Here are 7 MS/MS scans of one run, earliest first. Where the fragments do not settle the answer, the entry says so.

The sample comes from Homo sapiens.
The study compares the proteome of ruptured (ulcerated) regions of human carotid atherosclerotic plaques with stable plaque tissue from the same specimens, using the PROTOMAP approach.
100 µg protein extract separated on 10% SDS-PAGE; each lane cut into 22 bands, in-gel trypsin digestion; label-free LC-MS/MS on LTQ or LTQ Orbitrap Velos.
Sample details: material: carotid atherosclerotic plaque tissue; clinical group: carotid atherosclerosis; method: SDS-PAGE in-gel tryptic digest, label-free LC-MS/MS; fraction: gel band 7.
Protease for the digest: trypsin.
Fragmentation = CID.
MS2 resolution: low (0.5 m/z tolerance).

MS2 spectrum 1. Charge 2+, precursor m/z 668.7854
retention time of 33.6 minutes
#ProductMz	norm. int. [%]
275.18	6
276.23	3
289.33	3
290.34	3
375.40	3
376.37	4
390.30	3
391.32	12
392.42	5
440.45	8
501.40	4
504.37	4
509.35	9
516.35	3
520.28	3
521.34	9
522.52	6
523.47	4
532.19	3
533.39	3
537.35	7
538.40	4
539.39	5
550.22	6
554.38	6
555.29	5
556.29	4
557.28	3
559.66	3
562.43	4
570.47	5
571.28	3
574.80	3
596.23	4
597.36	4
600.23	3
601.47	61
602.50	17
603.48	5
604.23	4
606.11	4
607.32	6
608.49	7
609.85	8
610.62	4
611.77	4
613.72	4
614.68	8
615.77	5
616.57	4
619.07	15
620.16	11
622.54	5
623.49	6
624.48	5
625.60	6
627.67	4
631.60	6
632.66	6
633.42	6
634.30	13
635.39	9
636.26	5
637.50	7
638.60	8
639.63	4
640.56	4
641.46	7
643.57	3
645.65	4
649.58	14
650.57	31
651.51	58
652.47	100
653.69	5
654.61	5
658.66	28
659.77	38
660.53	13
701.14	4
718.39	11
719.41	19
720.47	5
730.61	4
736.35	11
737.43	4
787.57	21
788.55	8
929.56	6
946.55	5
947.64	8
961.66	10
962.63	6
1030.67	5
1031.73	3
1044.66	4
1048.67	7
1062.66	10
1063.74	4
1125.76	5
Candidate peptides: {"C[+71.0371]NTC[+57.0215]GEPITDR": 0.75}
Neutral mass: 1335.556 Da
Annotated peaks: 601.47 (y5+), 659.77 (prec-H2O++), 787.57 (y7+), 719.41 (b6-NH3+), 602.50 (y5+ iso1), 391.32 (y3+), 736.35 (b6+), 718.39 (b6-H2O+), 947.64 (y8+), 788.55 (y7+ iso1), 1048.67 (y9+), 550.22 (b4+), 607.32 (b5+), 720.47 (b6-NH3+ iso1), 946.55 (b8+), 737.43 (b6+ iso1), 504.37 (y4+), 532.19 (b4-H2O+), 390.30 (b3+)

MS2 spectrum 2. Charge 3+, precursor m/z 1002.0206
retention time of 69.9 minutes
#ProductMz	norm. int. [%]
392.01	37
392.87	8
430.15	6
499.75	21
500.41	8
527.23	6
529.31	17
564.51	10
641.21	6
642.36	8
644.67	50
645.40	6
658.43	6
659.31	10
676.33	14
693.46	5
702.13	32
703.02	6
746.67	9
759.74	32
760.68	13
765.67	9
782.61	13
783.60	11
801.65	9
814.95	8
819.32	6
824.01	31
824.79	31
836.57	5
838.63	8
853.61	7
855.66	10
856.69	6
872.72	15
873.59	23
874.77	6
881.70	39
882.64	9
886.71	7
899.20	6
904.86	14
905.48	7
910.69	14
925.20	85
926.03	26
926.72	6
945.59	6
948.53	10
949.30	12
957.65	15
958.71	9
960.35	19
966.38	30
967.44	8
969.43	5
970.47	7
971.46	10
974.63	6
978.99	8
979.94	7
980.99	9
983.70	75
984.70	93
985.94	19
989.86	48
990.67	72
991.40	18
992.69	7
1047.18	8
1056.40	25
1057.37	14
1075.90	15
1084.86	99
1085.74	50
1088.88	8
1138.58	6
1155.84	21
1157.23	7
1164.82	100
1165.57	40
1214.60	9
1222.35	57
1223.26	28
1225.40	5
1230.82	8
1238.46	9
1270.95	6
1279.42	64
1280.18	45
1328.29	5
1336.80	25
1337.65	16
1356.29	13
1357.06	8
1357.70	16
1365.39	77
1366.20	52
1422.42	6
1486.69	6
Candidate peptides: not identified
Neutral mass: 3003.040 Da

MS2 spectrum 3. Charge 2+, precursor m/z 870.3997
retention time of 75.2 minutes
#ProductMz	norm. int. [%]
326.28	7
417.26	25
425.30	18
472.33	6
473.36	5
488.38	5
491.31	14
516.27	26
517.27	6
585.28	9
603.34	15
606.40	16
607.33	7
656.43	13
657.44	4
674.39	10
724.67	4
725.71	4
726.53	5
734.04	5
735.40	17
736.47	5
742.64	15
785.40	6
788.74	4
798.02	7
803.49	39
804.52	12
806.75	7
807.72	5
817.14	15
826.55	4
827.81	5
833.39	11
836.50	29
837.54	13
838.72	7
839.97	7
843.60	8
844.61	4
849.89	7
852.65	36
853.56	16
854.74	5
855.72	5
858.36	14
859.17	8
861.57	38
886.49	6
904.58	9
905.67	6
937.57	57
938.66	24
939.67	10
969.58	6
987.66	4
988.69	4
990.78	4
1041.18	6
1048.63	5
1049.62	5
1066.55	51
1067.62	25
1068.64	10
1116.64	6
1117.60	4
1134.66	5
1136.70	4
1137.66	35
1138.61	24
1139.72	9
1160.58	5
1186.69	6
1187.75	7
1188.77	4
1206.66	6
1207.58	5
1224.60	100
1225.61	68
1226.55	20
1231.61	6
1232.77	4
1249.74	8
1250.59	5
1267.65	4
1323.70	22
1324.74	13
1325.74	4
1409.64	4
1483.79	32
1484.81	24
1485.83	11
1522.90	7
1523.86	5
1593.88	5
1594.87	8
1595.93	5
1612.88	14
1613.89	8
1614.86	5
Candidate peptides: no reliable match
Neutral mass: 1738.785 Da

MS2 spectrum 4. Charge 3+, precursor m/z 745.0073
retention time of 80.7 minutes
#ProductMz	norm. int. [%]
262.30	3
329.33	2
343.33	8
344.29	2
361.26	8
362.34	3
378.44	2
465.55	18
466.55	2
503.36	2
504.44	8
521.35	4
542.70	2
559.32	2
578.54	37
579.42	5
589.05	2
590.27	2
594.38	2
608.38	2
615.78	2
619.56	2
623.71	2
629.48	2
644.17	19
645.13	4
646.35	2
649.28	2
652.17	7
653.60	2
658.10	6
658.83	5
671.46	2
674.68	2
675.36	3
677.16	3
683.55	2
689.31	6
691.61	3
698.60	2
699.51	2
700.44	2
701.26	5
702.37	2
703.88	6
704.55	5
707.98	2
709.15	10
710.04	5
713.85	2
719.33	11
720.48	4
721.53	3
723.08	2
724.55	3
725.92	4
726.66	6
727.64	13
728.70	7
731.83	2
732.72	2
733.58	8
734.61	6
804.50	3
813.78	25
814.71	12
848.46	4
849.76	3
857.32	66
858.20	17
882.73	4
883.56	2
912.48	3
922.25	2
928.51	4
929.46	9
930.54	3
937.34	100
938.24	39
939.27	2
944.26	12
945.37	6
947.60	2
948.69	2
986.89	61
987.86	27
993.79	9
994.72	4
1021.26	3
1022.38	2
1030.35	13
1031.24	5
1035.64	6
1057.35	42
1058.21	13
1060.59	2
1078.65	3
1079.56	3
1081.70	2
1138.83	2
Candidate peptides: {"C[+71.0371]SVC[+57.0215]SEPIMPEPGRDETVR": 0.75}
Neutral mass: 2232.000 Da
Annotated peaks: 937.34 (y16++), 857.32 (y15++), 986.89 (y17++), 578.54 (y10++), 813.78 (y14++), 644.17 (y11++ or b11-H2O++), 465.55 (y8++), 1030.35 (y18++ or b18++), 719.33 (b6-H2O+), 929.46 (y8+ or b8-H2O+), 343.33 (b3-H2O+), 504.44 (y4+), 361.26 (b3+), 720.48 (b6-H2O+ iso1)

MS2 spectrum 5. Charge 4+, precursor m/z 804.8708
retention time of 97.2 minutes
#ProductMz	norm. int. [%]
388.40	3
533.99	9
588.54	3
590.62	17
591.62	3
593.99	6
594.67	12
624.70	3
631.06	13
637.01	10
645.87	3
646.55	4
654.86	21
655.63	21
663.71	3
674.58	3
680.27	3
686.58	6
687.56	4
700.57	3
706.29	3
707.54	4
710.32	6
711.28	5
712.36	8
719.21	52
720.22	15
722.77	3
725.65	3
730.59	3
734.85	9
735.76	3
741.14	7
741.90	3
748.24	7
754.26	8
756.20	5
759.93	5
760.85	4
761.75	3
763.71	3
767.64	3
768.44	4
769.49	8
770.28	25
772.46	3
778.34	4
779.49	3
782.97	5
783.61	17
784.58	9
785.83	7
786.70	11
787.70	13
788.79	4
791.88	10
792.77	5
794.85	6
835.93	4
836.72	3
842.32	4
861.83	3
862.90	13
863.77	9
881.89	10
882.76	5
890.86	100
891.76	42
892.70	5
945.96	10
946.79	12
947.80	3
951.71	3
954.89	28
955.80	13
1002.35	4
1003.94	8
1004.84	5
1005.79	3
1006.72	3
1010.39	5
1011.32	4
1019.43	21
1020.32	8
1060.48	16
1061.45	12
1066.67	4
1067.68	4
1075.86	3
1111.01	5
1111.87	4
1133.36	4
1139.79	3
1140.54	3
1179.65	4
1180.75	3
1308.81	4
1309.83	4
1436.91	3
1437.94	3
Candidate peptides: {"NLHM[+15.9949]AEAPADLEQPTSSFHVGTC[+57.0215]FAN[+0.9840]AQR": 0.55, "NLHM[+15.9949]AEAPADLEQPTSSFHVGTC[+57.0215]FANAQ[+0.9840]R": 0.25}
Too few site-determining ions to place the modification firmly.
Neutral mass: 3215.454 Da
Annotated peaks (first sequence): 890.86 (y16++), 719.21 (b13++), 954.89 (y17++), 654.86 (b12++), 1019.43 (y18++), 590.62 (b11++), 594.67 (y16+++), 791.88 (y14++), 881.89 (y16-H2O++), 637.01 (y17+++), 533.99 (b10++), 712.36 (b6+), 1179.65 (b11+), 1180.75 (b11+ iso1)

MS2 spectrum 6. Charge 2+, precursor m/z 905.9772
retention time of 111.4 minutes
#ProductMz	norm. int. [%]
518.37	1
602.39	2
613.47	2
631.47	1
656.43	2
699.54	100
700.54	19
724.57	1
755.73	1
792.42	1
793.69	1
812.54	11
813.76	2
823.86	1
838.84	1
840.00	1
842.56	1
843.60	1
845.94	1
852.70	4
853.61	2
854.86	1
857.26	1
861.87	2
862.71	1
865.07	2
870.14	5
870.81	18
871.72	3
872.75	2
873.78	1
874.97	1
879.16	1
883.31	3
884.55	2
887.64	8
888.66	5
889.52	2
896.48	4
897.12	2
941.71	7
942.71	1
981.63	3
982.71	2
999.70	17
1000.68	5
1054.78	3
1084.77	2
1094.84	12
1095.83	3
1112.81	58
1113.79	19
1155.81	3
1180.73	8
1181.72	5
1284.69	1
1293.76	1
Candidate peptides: {"DAVQLETLELPPGC[+71.0371]VR": 0.35}
Neutral mass: 1809.940 Da
Annotated peaks: 699.54 (y6+), 1112.81 (b10+), 700.54 (y6+ iso1), 1113.79 (b10+ iso1), 870.81 (b8+), 999.70 (b9+), 1094.84 (b10-H2O+), 812.54 (y7+), 941.71 (y8+), 1000.68 (b9+ iso1), 852.70 (b8-H2O+), 981.63 (b9-H2O+), 1054.78 (y9+), 871.72 (b8+ iso1), 1155.81 (y10+), 897.12 (prec-H2O++), 942.71 (y8+ iso1)

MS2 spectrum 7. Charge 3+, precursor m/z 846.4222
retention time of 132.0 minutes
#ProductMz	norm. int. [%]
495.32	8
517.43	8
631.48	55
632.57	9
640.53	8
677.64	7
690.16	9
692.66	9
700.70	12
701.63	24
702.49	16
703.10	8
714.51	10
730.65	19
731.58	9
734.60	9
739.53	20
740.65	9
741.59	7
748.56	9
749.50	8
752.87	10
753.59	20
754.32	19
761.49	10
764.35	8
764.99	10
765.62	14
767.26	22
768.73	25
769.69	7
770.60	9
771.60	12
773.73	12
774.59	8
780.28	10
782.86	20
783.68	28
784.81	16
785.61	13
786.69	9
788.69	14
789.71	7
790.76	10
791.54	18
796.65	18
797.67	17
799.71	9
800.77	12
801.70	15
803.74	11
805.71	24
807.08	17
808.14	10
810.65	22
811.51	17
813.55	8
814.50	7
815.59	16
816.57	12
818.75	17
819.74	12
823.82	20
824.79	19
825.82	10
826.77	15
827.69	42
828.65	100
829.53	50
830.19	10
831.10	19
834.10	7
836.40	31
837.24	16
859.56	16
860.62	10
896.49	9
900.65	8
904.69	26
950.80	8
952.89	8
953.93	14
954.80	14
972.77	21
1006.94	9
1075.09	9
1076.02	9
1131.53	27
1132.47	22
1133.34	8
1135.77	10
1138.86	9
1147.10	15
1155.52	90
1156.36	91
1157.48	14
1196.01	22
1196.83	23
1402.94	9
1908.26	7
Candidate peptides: {"NIPTVN[+0.9840]ENLENYYLEVNQLEK": 0.50, "NIPTVNEN[+0.9840]LENYYLEVNQLEK": 0.20, "NIPTVNENLEN[+0.9840]YYLEVNQLEK": 0.20}
Too few site-determining ions to place the modification firmly.
Protein match: Lumican (LUM, P51884); Protein's organism: Homo sapiens; Neutral mass: 2536.245 Da
Annotated peaks (first sequence): 1155.52 (y19++), 631.48 (y5+), 827.69 (y13++), 783.68 (b13++), 904.69 (b15++), 972.77 (y8+), 730.65 (y6+), 859.56 (y7+), 771.60 (y12++), 860.62 (y7+ iso1), 1135.77 (y9+), 731.58 (y6+ iso1), 632.57 (y5+ iso1), 1075.09 (b18++), 1402.94 (b12+), 640.53 (b6+), 517.43 (y4+)